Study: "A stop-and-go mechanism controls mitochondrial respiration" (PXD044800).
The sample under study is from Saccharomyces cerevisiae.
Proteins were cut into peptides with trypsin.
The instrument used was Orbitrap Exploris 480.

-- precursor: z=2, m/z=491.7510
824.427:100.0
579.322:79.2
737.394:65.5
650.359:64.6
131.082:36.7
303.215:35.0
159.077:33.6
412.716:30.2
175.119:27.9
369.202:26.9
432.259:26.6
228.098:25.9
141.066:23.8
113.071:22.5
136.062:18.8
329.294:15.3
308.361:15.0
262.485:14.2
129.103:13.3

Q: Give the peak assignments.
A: 131.082 -> a2, 141.066 -> b2-H2O, 159.077 -> b2, 175.119 -> y1, 228.098 -> b3-H2O, 303.215 -> y2, 369.202 -> y6++, 412.716 -> y7++, 432.259 -> y3, 579.322 -> y4, 650.359 -> y5, 737.394 -> y6, 824.427 -> y7

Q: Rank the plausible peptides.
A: GTSSAFEKR
Reliability: high, 99%

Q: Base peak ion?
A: Assignment for m/z 824.427: y7, i.e. the last 7 residues (SSAFEKR), charge 1+.